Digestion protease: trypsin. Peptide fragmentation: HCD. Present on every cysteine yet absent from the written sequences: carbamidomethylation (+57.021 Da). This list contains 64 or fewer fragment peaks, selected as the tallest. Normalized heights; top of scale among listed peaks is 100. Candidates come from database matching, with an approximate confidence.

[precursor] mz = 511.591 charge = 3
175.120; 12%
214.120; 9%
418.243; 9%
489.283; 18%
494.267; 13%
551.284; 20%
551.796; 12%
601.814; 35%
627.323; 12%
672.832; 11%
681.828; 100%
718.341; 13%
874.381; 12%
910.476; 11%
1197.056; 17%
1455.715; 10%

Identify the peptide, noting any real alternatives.
1. GICTNLRNDNVTR | 0.99

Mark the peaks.
y1 175.120
int(NV) 214.120
y4 489.283
y8 2+ 494.267
y9 2+ 551.284
y10 2+ 601.814
y11-H2O 2+ 672.832
y11 2+ 681.828
y6 718.341

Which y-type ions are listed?
y1, y4, y6, y8, y9, y10 and y11.

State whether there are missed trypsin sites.
Missed cleavage count: 1; located after R7.

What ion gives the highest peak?
m/z 681.828 is labelled y11 2+, which refers to the last 11 residues (CTNLRNDNVTR), charge 2+.

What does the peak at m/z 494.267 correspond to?
At m/z 494.267 the ion is y8 2+, which denotes the last 8 residues (LRNDNVTR), charge 2+.